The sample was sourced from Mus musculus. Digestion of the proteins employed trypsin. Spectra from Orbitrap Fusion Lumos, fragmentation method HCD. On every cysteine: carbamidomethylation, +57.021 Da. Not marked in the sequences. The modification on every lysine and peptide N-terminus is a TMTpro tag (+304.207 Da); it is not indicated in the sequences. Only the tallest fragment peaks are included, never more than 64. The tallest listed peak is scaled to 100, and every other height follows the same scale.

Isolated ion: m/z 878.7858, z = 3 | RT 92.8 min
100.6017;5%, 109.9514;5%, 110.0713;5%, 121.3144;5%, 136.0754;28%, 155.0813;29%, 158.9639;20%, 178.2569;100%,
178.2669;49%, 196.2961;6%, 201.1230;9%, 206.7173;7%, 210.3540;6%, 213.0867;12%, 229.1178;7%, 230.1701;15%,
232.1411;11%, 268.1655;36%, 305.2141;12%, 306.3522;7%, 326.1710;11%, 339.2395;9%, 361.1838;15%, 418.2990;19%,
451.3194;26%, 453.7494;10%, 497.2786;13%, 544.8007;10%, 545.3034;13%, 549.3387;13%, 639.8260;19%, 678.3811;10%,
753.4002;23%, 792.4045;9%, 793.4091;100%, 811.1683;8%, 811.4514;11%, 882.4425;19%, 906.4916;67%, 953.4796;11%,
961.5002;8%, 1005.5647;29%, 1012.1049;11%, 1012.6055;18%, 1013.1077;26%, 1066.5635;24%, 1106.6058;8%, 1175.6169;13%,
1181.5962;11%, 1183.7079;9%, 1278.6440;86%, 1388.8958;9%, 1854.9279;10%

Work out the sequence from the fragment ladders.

Given a precursor m/z of 878.7858 and a charge of 3+, the neutral mass equals 2633.336 Da.

y ions: C-terminus first, starting mass water plus a proton (19.018):
y2 232.1411: +213.1233 = perhaps G + R, or N + V (order unknown)
y3 361.1838: +129.0427 = E
y5 545.3034: +184.1196 = perhaps A + L/I (order unknown)
y7 753.4002: +208.0968 = perhaps A + H (order unknown)
y8 882.4425: +129.0423 = E
y9 953.4796: +71.0371 = A
y10 1066.5635: +113.0839 = L/I
y11 1181.5962: +115.0327 = D
y12 1278.6440: +97.0478 = P
From the end of the y ladder to the whole peptide (MH+): 1355.70 = residues left unassigned

b ladder, read from the N-terminal end, beginning with a proton (1.007):
b1 418.2990: +417.2917 = L/I with the terminal +304.21
b2 549.3387: +131.0397 = M
b3 678.3811: +129.0424 = E
b4 793.4091: +115.0280 = D
b5 906.4916: +113.0825 = L/I
b6 1005.5647: +99.0731 = V
b7 1106.6058: +101.0411 = T

From b 1106.6058, y 1278.6440 and the neutral mass: 250.10 = perhaps S + Y (order unknown)

These singly charged ions give only part of the sequence: LMEDLVT[250.10 Da]PDLAE[208.0968 Da][184.1196 Da]E[213.1233 Da]. Leu and Ile weigh the same, so both are written L.

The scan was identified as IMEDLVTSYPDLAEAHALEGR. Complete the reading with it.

250.10 Da is SY, whose residues add up to 250.095.
208.0968 Da is AH, whose residues add up to 208.096.
184.1196 Da is AL, whose residues add up to 184.121.
213.1233 Da is GR, whose residues add up to 213.123.
Its calculated mass is 2633.333 Da, and the precursor gives 2633.336.

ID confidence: 0.99
Peak labels:
232.1411,y2
361.1838,y3
545.3034,y5
753.4002,y7
882.4425,y8
953.4796,y9
1066.5635,y10
1181.5962,y11
1278.6440,y12
639.8260,y12++
418.2990,b1
549.3387,b2
678.3811,b3
793.4091,b4
906.4916,b5
1005.5647,b6
1106.6058,b7
201.1230,int. VT
213.0867,int. PD
229.1178,int. DL
326.1710,int. PDL
110.0713,imm H
136.0754,imm Y
305.2141,tag ion